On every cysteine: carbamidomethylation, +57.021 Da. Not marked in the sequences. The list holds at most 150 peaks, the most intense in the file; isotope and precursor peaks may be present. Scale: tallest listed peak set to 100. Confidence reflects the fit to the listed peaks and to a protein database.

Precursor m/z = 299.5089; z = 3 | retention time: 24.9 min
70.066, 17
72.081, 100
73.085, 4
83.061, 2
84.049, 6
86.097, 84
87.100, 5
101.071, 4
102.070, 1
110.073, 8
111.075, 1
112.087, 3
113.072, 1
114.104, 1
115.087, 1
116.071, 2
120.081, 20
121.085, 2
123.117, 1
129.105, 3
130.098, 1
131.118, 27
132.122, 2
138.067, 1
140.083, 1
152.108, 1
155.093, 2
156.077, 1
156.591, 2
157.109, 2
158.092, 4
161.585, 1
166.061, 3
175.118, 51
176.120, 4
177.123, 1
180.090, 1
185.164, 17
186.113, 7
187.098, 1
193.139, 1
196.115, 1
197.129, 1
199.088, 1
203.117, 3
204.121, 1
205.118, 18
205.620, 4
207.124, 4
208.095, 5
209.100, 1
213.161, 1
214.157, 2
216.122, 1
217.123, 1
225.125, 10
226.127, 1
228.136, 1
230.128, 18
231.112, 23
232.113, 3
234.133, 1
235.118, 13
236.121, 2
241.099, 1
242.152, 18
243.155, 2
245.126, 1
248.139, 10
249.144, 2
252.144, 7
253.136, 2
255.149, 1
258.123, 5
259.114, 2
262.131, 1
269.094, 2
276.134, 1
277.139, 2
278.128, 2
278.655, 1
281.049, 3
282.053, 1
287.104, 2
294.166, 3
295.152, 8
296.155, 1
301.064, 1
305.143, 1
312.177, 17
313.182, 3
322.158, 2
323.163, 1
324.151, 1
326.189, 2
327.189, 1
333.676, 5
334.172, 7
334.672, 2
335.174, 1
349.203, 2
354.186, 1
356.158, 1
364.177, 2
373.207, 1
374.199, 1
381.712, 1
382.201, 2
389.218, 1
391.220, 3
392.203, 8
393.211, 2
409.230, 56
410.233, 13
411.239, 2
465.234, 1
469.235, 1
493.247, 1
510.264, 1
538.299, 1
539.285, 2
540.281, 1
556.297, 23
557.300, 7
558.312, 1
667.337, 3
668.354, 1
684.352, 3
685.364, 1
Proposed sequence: VLQFPHR
Posterior probability: 99%
Alternatives: none
Molecular formula: C42H65N13O9 | Monoisotopic mass: 895.5028 Da | Explained intensity: 73% | Cleavages seen: 5 of 6 | Protein match: Grifin (Grifin, Q9D1U0) | Protein positions: 103-109 | Organism: Mus musculus | Observed mass: 895.505 Da | Residues whose order the peaks leave open: V1-L2
Ions assigned:
70.066	immonium P
72.081	immonium V
73.085	immonium V iso1
86.097	immonium L/I
87.100	immonium L/I iso1
101.071	immonium Q
110.073	immonium H
111.075	immonium H iso1
112.087	immonium R-NH3
120.081	immonium F
121.085	immonium F iso1
156.591	y2^2+
157.109	y1-H2O
158.092	y1-NH3
175.118	y1
176.120	y1 iso1
177.123	y1 iso2
185.164	a2
205.118	y3^2+
205.620	y3^2+ iso1
207.124	int PH-CO
213.161	b2
235.118	int PH
236.121	int PH iso1
242.152	int LQ
243.155	int LQ iso1
245.126	int FP
248.139	int QF-CO
249.144	int QF-CO iso1
276.134	int QF
278.655	y4^2+
294.166	y2-H2O
295.152	y2-NH3
296.155	y2-NH3 iso1
312.177	y2
313.182	y2 iso1
334.172	y5-NH3^2+
334.672	y5-NH3^2+ iso1
335.174	y5-NH3^2+ iso2
389.218	int LQF
391.220	y3-H2O
392.203	y3-NH3
409.230	y3
410.233	y3 iso1
411.239	y3 iso2
556.297	y4
557.300	y4 iso1
684.352	y5

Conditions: Organism of origin: Mus musculus. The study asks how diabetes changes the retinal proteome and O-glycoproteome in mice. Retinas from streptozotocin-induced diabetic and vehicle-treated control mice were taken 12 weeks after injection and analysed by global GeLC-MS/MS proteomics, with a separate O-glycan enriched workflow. Conditions of this sample: strain: C57BL/6J; material: retina; extract: global proteome (no glycan enrichment). Digestion of the proteins employed trypsin. The peptides were measured on LTQ Orbitrap Velos.